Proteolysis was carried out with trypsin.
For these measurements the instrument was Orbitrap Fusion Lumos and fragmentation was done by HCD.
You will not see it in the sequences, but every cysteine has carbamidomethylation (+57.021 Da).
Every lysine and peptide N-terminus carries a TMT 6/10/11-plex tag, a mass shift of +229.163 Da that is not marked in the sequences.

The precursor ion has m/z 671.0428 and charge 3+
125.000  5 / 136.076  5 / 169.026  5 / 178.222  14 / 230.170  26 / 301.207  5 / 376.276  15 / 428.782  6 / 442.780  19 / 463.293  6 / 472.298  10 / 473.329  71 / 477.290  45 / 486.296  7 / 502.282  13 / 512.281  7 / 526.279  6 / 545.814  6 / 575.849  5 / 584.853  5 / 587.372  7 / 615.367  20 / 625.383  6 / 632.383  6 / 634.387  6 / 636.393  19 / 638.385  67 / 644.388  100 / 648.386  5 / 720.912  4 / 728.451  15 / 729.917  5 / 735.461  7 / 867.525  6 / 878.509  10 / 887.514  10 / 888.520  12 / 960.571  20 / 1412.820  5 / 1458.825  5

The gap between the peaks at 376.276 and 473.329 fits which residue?
A residue mass of 97.053, that of proline (P), matches the observed gap of 97.053.

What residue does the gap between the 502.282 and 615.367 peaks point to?
Gap 113.085: leucine or isoleucine (L/I), residue mass 113.084.

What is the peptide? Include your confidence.
1. ASNLLRS(+79.97)PGAVYPK (99%)

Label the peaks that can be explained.
376.276: y1 +K, 473.329: y2 +P, 636.393: y3 +Y, 735.461: y4 +V, 960.571: y7 +PGA, 301.207: b1 +A, 502.282: b3 +SN, 615.367: b4 +L, 728.451: b5 +L, 442.780: b6++ +R, 526.279: b7++ +S(+79.97), 867.525: b6-NH3, 477.290: b7-H3PO4++, 720.912: b12-H3PO4++, 587.372: a4, 638.385: precursor-H3PO4+++, 136.076: Y immonium, 230.170: whole tag

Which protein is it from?
CD2-associated protein (Cd2ap, Q9JLQ0), residues 398 to 411.

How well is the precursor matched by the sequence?
A theoretical m/z of 671.0429 puts the error at -0.2 ppm.

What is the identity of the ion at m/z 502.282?
m/z 502.282 represents b3, namely the first 3 residues (ASN), charge 1+.

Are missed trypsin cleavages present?
Missed after R6; count 1.